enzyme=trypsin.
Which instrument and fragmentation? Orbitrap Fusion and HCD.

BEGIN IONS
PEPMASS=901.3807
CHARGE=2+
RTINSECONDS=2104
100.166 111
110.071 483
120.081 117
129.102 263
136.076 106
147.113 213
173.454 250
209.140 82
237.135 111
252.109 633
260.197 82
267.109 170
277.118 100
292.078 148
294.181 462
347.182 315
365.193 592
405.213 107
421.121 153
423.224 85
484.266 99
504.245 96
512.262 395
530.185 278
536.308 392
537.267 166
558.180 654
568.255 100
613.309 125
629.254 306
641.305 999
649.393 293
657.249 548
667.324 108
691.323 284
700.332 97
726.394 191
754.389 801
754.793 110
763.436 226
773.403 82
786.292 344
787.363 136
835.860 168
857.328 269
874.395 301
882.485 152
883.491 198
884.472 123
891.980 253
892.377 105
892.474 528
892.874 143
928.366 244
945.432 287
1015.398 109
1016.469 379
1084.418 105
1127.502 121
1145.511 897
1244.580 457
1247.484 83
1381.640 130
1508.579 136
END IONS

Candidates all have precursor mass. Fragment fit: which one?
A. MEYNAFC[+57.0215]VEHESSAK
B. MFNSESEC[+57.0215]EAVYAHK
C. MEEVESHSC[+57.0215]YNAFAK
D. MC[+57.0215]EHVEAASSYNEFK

The peptide is MC[+57.0215]EHVEAASSYNEFK (D).

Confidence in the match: 0.99
Annotation:
110.071 → immonium H
120.081 → immonium F
129.102 → y1-H2O
136.076 → immonium Y
147.113 → y1
209.140 → int. HV-CO
237.135 → int. HV
267.109 → int. EH
277.118 → int. EF
292.078 → b2
294.181 → y2
405.213 → y3-H2O
421.121 → b3
423.224 → y3
530.185 → a4
537.267 → y4
558.180 → b4
629.254 → a5
657.249 → b5
691.323 → y12++
700.332 → y5
754.793 → b13++
786.292 → b6
787.363 → y6
835.860 → y14++
857.328 → b7
874.395 → y7
892.377 → prec-H2O++
892.874 → prec-NH3++
928.366 → b8
945.432 → y8
1015.398 → b9
1016.469 → y9
1084.418 → b10-H2O
1127.502 → y10-H2O
1145.511 → y10
1244.580 → y11
1247.484 → b11-H2O
1381.640 → y12
1508.579 → b13